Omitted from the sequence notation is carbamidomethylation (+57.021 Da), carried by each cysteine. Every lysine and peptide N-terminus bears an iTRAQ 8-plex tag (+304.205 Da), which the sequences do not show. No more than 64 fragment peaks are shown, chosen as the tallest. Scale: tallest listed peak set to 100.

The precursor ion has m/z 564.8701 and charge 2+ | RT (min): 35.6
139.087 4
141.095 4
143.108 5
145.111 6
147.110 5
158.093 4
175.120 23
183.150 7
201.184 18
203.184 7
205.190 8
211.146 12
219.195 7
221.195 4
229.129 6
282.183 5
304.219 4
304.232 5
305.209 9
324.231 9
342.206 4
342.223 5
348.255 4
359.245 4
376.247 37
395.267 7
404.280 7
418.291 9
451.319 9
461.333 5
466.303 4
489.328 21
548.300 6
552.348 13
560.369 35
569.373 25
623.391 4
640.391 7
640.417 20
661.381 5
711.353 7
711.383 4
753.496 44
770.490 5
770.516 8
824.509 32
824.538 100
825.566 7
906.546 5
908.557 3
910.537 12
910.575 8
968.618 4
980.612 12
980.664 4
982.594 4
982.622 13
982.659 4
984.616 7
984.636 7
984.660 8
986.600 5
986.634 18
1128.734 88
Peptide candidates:
1. ALAPLLAR [99%]
Modifications: only the fixed ones | Molecular formula: C45[13C]7H93N14[15N]O12 | Monoisotopic mass: 1127.7333 Da | Error: -6.8 ppm | Intensity explained: 44% | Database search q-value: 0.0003 | From protein: Sepiapterin reductase (SPR, A0ABI7XKL8) | Location: 28-35 | Precursor neutral mass: 1127.726 Da | Stretches of unproven order: P4-L5, L6-A7
Peak annotations: 158.09 = y1-NH3, 175.12 = y1, 229.13 = y2-NH3, 282.18 = int(LAP), 348.26 = a1, 359.25 = y3, 376.25 = b1, 395.27 = int(LAPL), 461.33 = a2, 489.33 = b2, 552.35 = y5-NH3, 560.37 = b3, 569.37 = y5, 623.39 = y6-NH3, 640.42 = y6, 753.50 = y7, 770.52 = b5, 1128.73 = precursor

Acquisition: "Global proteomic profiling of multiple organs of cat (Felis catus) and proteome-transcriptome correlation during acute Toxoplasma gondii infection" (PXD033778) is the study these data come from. Sample from Felis catus. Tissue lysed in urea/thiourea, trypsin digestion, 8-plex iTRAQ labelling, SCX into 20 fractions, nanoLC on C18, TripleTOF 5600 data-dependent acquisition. Recorded for this sample: time: 7 days post-infection. Digestion protease: trypsin. The instrument used was TripleTOF 5600.